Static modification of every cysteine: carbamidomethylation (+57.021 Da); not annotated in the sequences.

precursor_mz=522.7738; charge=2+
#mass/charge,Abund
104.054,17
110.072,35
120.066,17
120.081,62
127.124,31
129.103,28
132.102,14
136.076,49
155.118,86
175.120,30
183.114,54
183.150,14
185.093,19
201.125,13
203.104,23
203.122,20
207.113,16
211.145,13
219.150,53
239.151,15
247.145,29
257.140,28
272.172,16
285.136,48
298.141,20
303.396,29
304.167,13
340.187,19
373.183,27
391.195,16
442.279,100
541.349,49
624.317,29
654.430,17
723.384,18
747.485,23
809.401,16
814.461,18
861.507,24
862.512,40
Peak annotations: y1 +T = 120.066 | b2 +HF = 285.136 | b5 +PLE = 624.317 | b6 +V = 723.384 | y2-H2O = 203.104 | a2 = 257.140 | internal PLE = 340.187 | immonium H = 110.072 | immonium F = 120.081
Candidates, best first:
1) HFPLEVTTT [65%]
Neutral mass: 1043.533 Da

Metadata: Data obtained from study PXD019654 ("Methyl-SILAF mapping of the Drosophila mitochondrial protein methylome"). Species: Drosophila melanogaster. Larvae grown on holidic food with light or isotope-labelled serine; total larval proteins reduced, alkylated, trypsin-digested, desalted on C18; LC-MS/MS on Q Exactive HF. For digestion, trypsin was used. Fragmentation mode: HCD.